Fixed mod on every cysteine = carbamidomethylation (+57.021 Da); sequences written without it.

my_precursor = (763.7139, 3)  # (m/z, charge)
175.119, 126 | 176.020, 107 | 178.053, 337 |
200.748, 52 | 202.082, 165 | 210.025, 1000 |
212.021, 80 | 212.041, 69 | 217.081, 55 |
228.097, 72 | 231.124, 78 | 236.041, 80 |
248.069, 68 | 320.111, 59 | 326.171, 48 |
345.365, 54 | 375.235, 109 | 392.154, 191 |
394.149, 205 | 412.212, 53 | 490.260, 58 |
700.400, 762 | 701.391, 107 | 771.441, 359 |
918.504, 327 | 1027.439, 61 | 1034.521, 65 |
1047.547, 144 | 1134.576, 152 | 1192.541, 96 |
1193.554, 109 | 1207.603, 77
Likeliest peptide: KHRPFDTSDASEFAPLDLSR
Confidence: highly likely, 90%
Precursor mass error: +0.6 ppm
Bond coverage: 8 of 19
Protein match: Uncharacterized protein (LtaPh_3549900, A0A640KU21)
Measured neutral mass: 2288.120 Da
Order taken from the database: K1-A10, P15-L16, L18-S19
Interpreted peaks: {"175.12": "y1", "375.24": "y3", "490.26": "y4", "700.40": "y6", "771.44": "y7", "918.50": "y8", "1047.55": "y9", "1134.58": "y10", "326.17": "internal-PLD"}

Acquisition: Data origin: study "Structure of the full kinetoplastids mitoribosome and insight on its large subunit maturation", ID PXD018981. The study covers Leishmania tarentolae and Trypanosoma cruzi cruzi. For digestion, trypsin was used. Acquisition details: instrument Q Exactive, fragmentation HCD.